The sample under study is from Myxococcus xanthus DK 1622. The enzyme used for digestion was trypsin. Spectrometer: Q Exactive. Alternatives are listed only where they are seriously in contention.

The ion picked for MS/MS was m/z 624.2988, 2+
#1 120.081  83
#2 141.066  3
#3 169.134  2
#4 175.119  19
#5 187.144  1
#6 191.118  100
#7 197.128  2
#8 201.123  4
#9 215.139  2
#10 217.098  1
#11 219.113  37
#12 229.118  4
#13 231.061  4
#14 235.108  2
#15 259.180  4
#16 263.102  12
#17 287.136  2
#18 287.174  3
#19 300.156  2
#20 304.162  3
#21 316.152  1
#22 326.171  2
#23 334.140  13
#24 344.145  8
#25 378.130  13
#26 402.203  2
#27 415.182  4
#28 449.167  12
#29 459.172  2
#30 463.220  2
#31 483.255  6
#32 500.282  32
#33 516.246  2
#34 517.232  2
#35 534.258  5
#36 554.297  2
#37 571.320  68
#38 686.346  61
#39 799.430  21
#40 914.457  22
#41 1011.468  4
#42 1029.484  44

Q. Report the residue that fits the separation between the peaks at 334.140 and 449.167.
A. That is a gap of 115.027, so it matches aspartate (D) (residue mass 115.027).

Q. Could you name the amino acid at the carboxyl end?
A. Arginine [R].

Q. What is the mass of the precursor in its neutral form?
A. Neutral mass: 1246.583 Da; formula: (m/z − 1.00728) × 2.

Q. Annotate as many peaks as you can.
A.
  120.081 F immonium
  169.134 int(PV-CO)
  175.119 y1
  191.118 a2
  197.128 int(PV)
  201.123 int(DL-CO)
  219.113 b2
  229.118 int(DL)
  231.061 int(DD)
  235.108 int(FD-CO)
  263.102 int(FD)
  287.136 y2-NH3
  300.156 int(LDA)
  304.162 y2
  326.171 int(PVE)
  334.140 b3
  344.145 int(DDL)
  378.130 int(FDD)
  415.182 int(DLDA)
  449.167 b4
  459.172 int(DDLD)
  483.255 y4-NH3
  500.282 y4
  554.297 y5-NH3
  571.320 y5
  686.346 y6
  799.430 y7
  914.457 y8
  1011.468 y9-H2O
  1029.484 y9

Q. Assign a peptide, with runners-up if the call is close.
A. {"AFDDLDAPVER": "secure"}

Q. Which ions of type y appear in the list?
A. y1, y2, y4, y5, y6, y7, y8 and y9.